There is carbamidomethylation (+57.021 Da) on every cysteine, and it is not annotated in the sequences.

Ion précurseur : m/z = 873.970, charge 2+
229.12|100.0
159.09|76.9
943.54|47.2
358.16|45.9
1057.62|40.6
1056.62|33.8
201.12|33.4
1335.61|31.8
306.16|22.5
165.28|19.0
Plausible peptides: {"IDEWFLVQIEDLVK": "90%"}
Molecular formula: C83H127N17O24
Monoisotopic mass: 1745.9240 Da
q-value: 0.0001
Source protein: Carbamoyl phosphate synthase large chain (carB, P38100)
Position in protein: 458-471
Protein's organism: Pseudomonas aeruginosa
Observed mass: 1745.925 Da
Ions assigned:
159.09,imm W
201.12,a2
229.12,b2
358.16,b3
943.54,y8
1056.62,y9
1057.62,y9 13C

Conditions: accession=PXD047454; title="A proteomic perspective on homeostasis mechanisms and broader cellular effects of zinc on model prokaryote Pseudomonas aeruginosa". Species of origin: Pseudomonas aeruginosa PAO1. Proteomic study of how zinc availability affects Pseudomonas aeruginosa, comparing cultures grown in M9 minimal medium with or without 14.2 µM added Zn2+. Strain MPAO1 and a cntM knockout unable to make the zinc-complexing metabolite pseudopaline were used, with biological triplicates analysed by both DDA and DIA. Cell pellets lysed in HEPES/SDS, benzonase, DTT/iodoacetamide, magnetic bead (SP3-like) clean-up, trypsin digestion; C18 nanoLC 240-min gradient on Q Exactive, DDA top10 and DIA 24 m/z windows. Recorded for this sample: material: cells; medium: M9 minimal medium; time: 16 h (mid-log phase). The peptides come from proteins digested with trypsin. Analysis was carried out on Q Exactive.